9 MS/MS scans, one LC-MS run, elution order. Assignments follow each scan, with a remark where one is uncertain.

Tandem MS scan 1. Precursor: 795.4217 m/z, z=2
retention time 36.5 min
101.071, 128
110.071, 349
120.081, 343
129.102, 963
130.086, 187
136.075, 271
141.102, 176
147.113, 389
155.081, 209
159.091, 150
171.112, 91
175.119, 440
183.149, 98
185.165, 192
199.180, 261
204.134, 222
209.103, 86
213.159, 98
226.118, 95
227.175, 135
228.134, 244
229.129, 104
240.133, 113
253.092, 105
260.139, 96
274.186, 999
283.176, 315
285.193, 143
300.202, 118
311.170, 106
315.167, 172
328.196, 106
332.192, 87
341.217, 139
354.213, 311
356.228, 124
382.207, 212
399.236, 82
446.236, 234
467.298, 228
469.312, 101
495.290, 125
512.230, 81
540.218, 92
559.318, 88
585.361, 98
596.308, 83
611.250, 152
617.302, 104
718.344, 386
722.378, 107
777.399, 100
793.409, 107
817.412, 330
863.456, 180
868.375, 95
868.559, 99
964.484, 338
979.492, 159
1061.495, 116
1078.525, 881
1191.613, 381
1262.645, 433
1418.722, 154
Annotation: 175.119 is y1 +R, 274.186 is y2 +V, 617.302 is y5 +NND, 718.344 is y6 +T, 817.412 is y7 +V, 964.484 is y8 +F, 1078.525 is y9 +N, 1191.613 is y10 +I, 596.308 is y10(2+), 1262.645 is y11 +A, 1418.722 is y13 +GV, 229.129 is b2 +[Carbamyl]-KG, 328.196 is b3 +V, 399.236 is b4 +A, 1061.495 is y9-NH3, 311.170 is b3-NH3, 382.207 is b4-NH3, 495.290 is b5-NH3, 300.202 is a3, 171.112 is internal-VA, 228.134 is internal-IN, 315.167 is internal-VTN, 341.217 is internal-GVAI, 446.236 is internal-AINF, 120.081 is imm. F
Top hit: [Carbamyl]-KGVAINFVTNNDVR
Chance of being right: 70%
Other contenders: K[Carbamyl]GVAINFVTNNDVR (confidence 20%)

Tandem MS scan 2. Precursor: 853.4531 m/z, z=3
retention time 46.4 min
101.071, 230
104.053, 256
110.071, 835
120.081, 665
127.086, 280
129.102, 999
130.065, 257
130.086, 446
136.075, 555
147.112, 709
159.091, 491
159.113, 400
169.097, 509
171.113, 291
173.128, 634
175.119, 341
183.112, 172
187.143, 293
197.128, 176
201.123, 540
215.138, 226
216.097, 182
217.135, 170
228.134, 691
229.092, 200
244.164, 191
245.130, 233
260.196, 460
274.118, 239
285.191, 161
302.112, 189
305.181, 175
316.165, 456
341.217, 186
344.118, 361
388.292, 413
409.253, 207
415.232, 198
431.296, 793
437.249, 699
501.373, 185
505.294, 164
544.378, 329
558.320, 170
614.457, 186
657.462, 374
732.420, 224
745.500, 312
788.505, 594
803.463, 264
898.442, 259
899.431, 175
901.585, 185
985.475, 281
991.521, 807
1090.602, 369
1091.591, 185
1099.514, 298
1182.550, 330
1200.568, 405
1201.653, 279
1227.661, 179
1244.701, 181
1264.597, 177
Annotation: nothing assigned
Top hit: no confident match

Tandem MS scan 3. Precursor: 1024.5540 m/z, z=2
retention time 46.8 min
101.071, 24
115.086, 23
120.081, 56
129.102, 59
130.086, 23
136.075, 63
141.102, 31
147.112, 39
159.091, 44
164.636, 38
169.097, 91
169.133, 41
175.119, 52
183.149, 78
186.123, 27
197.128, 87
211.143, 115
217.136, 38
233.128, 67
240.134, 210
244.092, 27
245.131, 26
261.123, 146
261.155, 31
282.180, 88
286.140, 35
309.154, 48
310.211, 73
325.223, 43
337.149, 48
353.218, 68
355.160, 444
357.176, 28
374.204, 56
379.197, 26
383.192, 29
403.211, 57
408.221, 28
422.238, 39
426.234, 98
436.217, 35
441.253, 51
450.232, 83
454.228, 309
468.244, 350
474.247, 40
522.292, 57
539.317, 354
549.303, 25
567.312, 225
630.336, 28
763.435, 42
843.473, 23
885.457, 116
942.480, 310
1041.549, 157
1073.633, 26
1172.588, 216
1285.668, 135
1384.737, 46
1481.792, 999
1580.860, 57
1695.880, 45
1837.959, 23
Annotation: nothing assigned
Top hit: unassigned

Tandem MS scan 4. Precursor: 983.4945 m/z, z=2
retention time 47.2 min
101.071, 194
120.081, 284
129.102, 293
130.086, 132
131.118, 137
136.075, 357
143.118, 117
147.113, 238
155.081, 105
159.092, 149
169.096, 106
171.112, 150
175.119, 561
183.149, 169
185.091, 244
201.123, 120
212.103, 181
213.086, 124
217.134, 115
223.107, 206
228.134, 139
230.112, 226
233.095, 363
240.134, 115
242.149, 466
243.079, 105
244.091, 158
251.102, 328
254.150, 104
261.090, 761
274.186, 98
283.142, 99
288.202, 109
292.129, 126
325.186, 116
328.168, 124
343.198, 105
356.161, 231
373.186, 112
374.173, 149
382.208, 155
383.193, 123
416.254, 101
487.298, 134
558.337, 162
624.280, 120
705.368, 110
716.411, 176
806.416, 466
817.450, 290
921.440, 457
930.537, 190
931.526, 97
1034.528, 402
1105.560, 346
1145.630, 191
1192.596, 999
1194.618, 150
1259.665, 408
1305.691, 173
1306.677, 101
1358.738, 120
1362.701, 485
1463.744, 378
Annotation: 175.119 is y1 +R, 274.186 is y2 +V, 705.368 is y6, 806.416 is y7 +T, 921.440 is y8 +D, 1034.528 is y9 +I, 1105.560 is y10 +A, 1192.596 is y11 +S, 1362.701 is y13 +GI, 1463.744 is y14 +T, 261.090 is b2 +EM, 374.173 is b3 +I, 243.079 is b2-H2O, 356.161 is b3-H2O, 233.095 is a2, 143.118 is internal-GI-CO, 171.112 is internal-GI, 201.123 is internal-IS, 212.103 is internal-QT-H2O, 230.112 is internal-QT, 242.149 is internal-IQ, 325.186 is internal-IQT-H2O, 343.198 is internal-IQT, 101.071 is imm. Q
Top hit: EMIQTGISAIDTMNSVVR at M+1
Chance of being right: 99%
Other contenders: n/a
Chemical formula: C81H141N23O29S2; Matched intensity: 53%; Cleavages seen: 12 of 17

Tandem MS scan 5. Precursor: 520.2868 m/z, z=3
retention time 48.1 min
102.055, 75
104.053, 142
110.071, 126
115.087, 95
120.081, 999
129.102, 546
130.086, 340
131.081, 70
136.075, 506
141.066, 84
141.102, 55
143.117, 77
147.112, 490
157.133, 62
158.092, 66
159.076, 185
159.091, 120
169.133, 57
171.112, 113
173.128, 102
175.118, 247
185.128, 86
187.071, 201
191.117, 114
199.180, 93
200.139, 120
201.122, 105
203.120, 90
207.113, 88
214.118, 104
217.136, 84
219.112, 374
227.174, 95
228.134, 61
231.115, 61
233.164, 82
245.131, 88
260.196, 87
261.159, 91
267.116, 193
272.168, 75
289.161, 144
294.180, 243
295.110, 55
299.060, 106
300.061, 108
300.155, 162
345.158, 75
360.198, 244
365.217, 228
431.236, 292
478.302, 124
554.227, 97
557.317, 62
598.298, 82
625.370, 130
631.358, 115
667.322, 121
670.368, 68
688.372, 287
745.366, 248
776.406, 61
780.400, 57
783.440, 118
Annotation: 175.118 is y1 +R, 289.161 is y3 +GG, 360.198 is y4 +A, 431.236 is y5 +A, 688.372 is y8 +GSL, 187.071 is b2 +GE, 300.155 is b3 +I, 158.092 is y1-NH3, 783.440 is y9-H2O, 159.076 is a2, 345.158 is internal-MVN, 102.055 is imm. E, 104.053 is imm. M
Top hit: GEILMVNIGSLAAGGR at M+1
Chance of being right: 99%
Other contenders: n/a
Chemical formula: C66H116N20O21S; Matched intensity: 22%; Cleavages seen: 7 of 15

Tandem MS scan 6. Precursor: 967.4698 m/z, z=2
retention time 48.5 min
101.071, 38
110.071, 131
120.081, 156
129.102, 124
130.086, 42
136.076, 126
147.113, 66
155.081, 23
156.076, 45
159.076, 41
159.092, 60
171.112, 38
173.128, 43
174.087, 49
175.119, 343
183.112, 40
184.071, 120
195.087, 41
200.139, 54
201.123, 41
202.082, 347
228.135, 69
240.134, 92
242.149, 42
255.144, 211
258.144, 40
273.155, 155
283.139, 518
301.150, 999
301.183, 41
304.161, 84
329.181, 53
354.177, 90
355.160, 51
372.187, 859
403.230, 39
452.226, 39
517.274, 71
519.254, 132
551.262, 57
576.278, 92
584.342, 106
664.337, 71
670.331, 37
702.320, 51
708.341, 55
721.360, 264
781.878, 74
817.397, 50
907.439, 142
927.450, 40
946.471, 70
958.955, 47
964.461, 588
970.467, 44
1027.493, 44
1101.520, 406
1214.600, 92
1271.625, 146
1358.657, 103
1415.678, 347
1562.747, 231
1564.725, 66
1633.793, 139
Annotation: 175.119 is y1 +R, 304.161 is y2 +E, 403.230 is y3 +V, 517.274 is y4 +N, 664.337 is y5 +F, 721.360 is y6 +G, 907.439 is y7 +W, 964.461 is y8 +G, 1101.520 is y9 +H, 551.262 is y9(2+), 1214.600 is y10 +L, 1271.625 is y11 +G, 1358.657 is y12 +S, 1415.678 is y13 +G, 708.341 is y13(2+), 1562.747 is y14 +F, 781.878 is y14(2+), 1633.793 is y15 +A, 817.397 is y15(2+), 202.082 is b2 +[Carbamyl]-GT, 301.150 is b3 +V, 372.187 is b4 +A, 519.254 is b5 +F, 576.278 is b6 +G, 970.467 is b10, 1027.493 is b11 +G, 184.071 is b2-H2O, 283.139 is b3-H2O, 354.177 is b4-H2O, 702.320 is b8-H2O, 174.087 is a2, 273.155 is a3, 958.955 is precursor-NH3(2+), 171.112 is internal-VA, 173.128 is internal-TV-CO, 183.112 is internal-TV-H2O, 195.087 is internal-HG, 201.123 is internal-TV, 240.134 is internal-SGL-H2O, 258.144 is internal-SGL, 110.071 is imm. H, 120.081 is imm. F, 159.092 is imm. W
Top hit: [Carbamyl]-GTVAFGSGLHGWGFNVER
Chance of being right: 90%
Other contenders: n/a
Chemical formula: C87H124N26O25; Matched intensity: 84%; Cleavages seen: 16 of 17

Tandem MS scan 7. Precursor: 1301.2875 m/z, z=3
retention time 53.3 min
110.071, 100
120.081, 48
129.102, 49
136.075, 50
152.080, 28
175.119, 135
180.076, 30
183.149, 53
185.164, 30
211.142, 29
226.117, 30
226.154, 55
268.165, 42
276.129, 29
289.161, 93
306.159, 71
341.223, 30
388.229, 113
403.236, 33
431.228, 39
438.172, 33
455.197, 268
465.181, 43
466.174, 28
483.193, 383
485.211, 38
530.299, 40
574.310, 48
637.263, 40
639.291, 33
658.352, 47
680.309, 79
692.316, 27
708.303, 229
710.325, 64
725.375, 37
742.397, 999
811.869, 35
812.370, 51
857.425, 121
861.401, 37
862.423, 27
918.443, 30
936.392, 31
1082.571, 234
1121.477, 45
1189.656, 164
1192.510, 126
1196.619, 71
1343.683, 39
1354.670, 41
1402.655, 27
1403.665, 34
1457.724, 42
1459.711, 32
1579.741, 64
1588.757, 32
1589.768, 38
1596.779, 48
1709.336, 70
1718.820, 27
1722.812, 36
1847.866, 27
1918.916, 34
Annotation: 175.119 is y1 +R, 289.161 is y2 +N, 388.229 is y3 +V, 574.310 is y4 +W, 742.397 is y6 +PA, 857.425 is y7 +D, 1082.571 is y9 +PK, 1196.619 is y10 +N, 1343.683 is y11 +F, 1457.724 is y12 +N, 1588.757 is y13 +M, 483.193 is b5, 637.263 is b7 +PG, 708.303 is b8 +A, 936.392 is b10 +PM, 1121.477 is b12 +GQ, 1192.510 is b13 +A, 1402.655 is b15 +PI, 811.869 is b17(2+) +GY, 861.401 is b18(2+) +V, 725.375 is y6-NH3, 465.181 is b5-H2O, 455.197 is a5, 680.309 is a8, 183.149 is internal-PI-CO, 211.142 is internal-PI, 226.117 is internal-PGA, 226.154 is internal-PK, 268.165 is internal-PIG, 431.228 is internal-PIGY, 530.299 is internal-PIGYV, 110.071 is imm. H, 120.081 is imm. F, 136.075 is imm. Y, 812.370 is b17(2+) M+1, 1403.665 is b15 M+1, 1589.768 is y13 M+1
Top hit: SNSGHPGAPMGQAPIGYVLFAEEMNFNPKDPAWVNR at M+3
Chance of being right: 75%
Other contenders: SNSGHPGAPMGQAPIGYVLFAEEMN[Deamidated]FNPKDPAWVNR at M+2 (confidence 20%)
Protein match: transketolase (PCOR1329_LOCUS21698, A0ABN9RKV8)

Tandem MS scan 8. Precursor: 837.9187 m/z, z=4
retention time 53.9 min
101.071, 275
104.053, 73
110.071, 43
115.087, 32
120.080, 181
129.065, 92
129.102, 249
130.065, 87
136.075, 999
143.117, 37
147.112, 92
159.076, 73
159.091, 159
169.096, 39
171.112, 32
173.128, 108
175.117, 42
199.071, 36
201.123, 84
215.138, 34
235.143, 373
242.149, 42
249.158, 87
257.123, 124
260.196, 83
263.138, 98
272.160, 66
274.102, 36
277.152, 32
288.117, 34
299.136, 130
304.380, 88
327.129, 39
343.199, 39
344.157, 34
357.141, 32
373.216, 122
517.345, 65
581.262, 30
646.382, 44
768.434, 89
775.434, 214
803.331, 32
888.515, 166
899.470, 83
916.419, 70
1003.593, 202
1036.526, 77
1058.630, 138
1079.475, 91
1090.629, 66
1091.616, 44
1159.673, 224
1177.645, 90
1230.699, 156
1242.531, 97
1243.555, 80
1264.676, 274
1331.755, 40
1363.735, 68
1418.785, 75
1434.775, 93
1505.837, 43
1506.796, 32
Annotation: 147.112 is y1 +K, 517.345 is y4 +TLR, 646.382 is y5 +E, 1003.593 is y8 +PFL, 1090.629 is y9 +S, 1177.645 is y10 +S, 1264.676 is y11 +S, 1363.735 is y12 +V, 1434.775 is y13 +A, 1505.837 is y14 +A, 803.331 is b7, 916.419 is b8 +I, 1079.475 is b9 +Y, 1242.531 is b10 +Y, 129.102 is y1-H2O, 888.515 is y7-H2O, 242.149 is internal-AAV, 272.160 is internal-ITG, 274.102 is internal-GES, 288.117 is internal-TGE, 101.071 is imm. Q, 104.053 is imm. M, 120.080 is imm. F, 136.075 is imm. Y
Top hit: MKEGQNDIYYITGESIAAVSSSPFLETLRK at M+1
Chance of being right: 90%
Other contenders: n/a
Chemical formula: C148H235N37O49S; Matched intensity: 50%; Cleavages seen: 14 of 29

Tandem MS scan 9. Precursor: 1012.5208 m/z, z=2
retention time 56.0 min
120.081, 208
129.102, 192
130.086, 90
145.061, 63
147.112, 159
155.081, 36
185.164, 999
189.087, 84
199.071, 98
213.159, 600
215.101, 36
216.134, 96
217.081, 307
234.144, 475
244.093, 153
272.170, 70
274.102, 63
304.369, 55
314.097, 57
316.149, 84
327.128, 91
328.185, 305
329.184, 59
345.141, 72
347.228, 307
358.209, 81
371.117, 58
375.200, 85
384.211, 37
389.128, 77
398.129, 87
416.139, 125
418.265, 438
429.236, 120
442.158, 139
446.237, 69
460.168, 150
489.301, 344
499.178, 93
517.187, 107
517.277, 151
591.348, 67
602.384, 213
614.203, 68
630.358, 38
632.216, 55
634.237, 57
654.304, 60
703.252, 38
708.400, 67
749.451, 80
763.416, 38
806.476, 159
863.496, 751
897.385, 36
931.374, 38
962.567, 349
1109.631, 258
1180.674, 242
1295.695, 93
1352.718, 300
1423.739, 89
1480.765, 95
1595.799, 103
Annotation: 147.112 is y1 +K, 234.144 is y2 +S, 347.228 is y3 +L, 418.265 is y4 +A, 489.301 is y5 +A, 602.384 is y6 +L, 749.451 is y7 +F, 806.476 is y8 +G, 863.496 is y9 +G, 962.567 is y10 +V, 1109.631 is y11 +F, 1180.674 is y12 +A, 1295.695 is y13 +D, 1352.718 is y14 +G, 1423.739 is y15 +A, 1480.765 is y16 +G, 1595.799 is y17 +N[Deamidated], 213.159 is b2 +IV, 328.185 is b3 +D, 429.236 is b4 +T, 129.102 is y1-H2O, 130.086 is y1-NH3, 216.134 is y2-H2O, 654.304 is b7-H2O, 897.385 is b10-H2O, 185.164 is a2, 189.087 is internal-DT-CO, 199.071 is internal-DT-H2O, 215.101 is internal-VD, 217.081 is internal-DT, 244.093 is internal-N[Deamidated]GA, 274.102 is internal-TN[Deamidated]G, 316.149 is internal-VDT, 345.141 is internal-TN[Deamidated]GA, 375.200 is internal-AFVG, 389.128 is internal-DTN[Deamidated]G, 120.081 is imm. F
Top hit: IVDTN[Deamidated]GAGDAFVGGFLAALSK
Chance of being right: 99%
Other contenders: n/a
Chemical formula: C91H142N22O30; Matched intensity: 80%; Cleavages seen: 19 of 20

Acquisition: Biological source: Prorocentrum donghaiense. Metaproteomic comparison of field-collected cells of the bloom-forming marine dinoflagellate Prorocentrum donghaiense at non-bloom, mid-bloom and late-bloom stages, asking how high biomass growth is sustained under low CO2 and inorganic nutrients. The deposited runs appear to be high-pH fractions of peptide samples. Trypsin digestion, Strata-X C18 desalting, high-pH reversed-phase fractionation into 10 fractions, each analysed twice by nano-LC-MS/MS on a Q Exactive HF, data-dependent top-30 acquisition, label-free. Sample details: material: cells (field phytoplankton); setting: coastal sea, dinoflagellate bloom area; extract: tryptic peptides, high-pH reversed-phase fraction. Protein digestion was performed with trypsin. Mass spectrometer Q Exactive HF, fragmentation HCD.